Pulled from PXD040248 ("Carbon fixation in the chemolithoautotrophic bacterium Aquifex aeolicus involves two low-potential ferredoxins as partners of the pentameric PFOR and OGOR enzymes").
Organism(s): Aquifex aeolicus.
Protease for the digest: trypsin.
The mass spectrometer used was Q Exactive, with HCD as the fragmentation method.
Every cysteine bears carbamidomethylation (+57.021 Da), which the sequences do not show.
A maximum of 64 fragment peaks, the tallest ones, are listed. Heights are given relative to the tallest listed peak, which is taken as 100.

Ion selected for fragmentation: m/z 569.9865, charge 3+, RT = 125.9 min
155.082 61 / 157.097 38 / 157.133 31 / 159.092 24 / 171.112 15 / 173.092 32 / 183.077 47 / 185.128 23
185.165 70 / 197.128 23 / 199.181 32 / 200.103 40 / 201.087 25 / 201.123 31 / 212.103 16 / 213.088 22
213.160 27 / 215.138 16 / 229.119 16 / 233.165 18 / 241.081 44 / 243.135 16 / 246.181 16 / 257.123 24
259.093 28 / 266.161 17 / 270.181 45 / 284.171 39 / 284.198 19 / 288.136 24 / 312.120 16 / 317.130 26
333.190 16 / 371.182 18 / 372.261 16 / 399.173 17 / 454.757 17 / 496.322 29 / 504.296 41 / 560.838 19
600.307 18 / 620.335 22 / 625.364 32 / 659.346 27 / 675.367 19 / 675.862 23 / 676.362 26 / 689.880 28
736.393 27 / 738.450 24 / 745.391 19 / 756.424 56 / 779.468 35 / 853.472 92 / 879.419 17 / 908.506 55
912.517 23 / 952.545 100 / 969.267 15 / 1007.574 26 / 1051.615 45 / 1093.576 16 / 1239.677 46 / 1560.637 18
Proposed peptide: GVIAQGMVVDLEVLHK (high)
Mods: none; Chemical formula: C76H130N20O22S; Calculated mass: 1706.9389 Da; Mass error: -0.7 ppm; Explained intensity: 36%; Protein: Adenylosuccinate synthetase (purA, O67321); Neutral mass: 1706.938 Da
Identified fragments: [(952.55, "y(8)"), (853.47, "y(7)"), (1239.68, "y(11)"), (270.18, "b(3)"), (1051.62, "y(9)"), (284.17, "y(2)"), (157.10, "b(2)"), (625.36, "y(5)"), (496.32, "y(4)"), (317.13, "internal QGM"), (676.36, "y(12)-NH3 2+ iso1"), (738.45, "y(6)"), (288.14, "internal GMV"), (257.12, "internal AQG"), (675.86, "y(12)-NH3 2+"), (620.34, "y(11) 2+"), (284.20, "internal VIA"), (675.37, "y(12)-H2O 2+"), (266.16, "y(2)-H2O")]